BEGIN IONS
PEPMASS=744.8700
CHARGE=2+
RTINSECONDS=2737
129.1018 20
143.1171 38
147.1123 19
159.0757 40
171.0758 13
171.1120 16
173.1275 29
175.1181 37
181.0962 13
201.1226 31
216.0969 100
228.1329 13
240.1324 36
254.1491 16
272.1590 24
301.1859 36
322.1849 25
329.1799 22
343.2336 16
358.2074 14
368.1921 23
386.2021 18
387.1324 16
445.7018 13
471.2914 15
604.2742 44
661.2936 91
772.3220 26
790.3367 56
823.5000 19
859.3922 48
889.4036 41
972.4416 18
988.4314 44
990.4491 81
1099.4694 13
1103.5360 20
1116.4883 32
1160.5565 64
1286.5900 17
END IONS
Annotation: 216.0969 b3, 661.2936 y6, 990.4491 y9, 1160.5565 y11, 790.3367 y7, 604.2742 y5, 889.4036 y8, 159.0757 b2, 143.1171 internal-GL-CO, 301.1859 a4, 201.1226 y2-NH3, 772.3220 y7-H2O, 272.1590 internal-GLT, 368.1921 b5-H2O, 329.1799 b4, 1103.5360 y10, 129.1018 y1-H2O, 147.1123 y1, 386.2021 b5, 972.4416 y9-H2O, 387.1324 internal-PC(+57.02)E, 171.1120 internal-GL, 254.1491 internal-GLT-H2O, 358.2074 a5, 228.1329 internal-GGL
Candidate: TGGLGLTVEGPC(+57.02)EAK
Reliability: 99%
Modified residues: carbamidomethylation on C12 | Elemental formula: C62H105N17O23S | Matched intensity: 71% | Cleavages seen: 10 of 14 | Neutral mass: 1487.725 Da
Apparently also in the isolation window: VTGLQEGSTYEFR (2+), giving 175.1181 y1, 322.1849 y2, 859.3922 y7, 988.4314 y8, 1116.4883 y9, 1286.5900 y11

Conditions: Organism: Homo sapiens. Conditions of this sample: clinical group: histologically normal; time: adult; material: heart; extract: basic reversed-phase peptide fractionation; method: basic reversed-phase fractionation, LTQ Orbitrap Elite; fraction: 13. Peptide fragmentation: HCD.